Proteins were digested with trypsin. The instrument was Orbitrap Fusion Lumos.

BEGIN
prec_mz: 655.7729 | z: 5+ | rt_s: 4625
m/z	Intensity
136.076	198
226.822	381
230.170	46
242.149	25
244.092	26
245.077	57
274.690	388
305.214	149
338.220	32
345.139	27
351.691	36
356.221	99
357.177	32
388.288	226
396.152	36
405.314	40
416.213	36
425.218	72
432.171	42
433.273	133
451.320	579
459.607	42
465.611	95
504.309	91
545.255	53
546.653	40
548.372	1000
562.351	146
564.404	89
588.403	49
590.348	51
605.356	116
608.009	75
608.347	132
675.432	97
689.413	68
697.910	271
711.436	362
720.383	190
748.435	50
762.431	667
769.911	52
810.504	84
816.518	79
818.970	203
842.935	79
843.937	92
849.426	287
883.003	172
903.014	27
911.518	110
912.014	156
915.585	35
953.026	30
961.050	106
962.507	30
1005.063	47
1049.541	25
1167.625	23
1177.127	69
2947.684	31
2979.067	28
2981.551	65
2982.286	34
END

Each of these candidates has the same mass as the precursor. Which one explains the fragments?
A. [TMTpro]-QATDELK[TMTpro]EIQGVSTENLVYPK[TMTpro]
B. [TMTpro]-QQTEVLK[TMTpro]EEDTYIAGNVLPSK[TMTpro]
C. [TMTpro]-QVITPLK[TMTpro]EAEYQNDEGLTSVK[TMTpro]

(A)
How many b and y ions does each candidate match? 18 for A, 2 for B and 4 for C.

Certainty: very high
Ions assigned:
136.076: Y immonium
242.149: internal IQ
244.092: internal EN
245.077: internal DE
274.690: y2(2+)
305.214: tag ion
345.139: internal TEN
356.221: y3(2+)
357.177: internal ENL
432.171: internal STEN
433.273: b1
451.320: y1
504.309: b2
548.372: y2
562.351: internal K[TMTpro]E
605.356: b3
675.432: internal ELK[TMTpro]
697.910: b7(2+)
711.436: y3
720.383: b4
762.431: b8(2+)
810.504: y4
818.970: b9(2+)
849.426: b5
883.003: b10(2+)
911.518: b11(2+)
912.014: b11(2+) isotope
961.050: b12(2+)
962.507: b6
1167.625: b16-18(2+)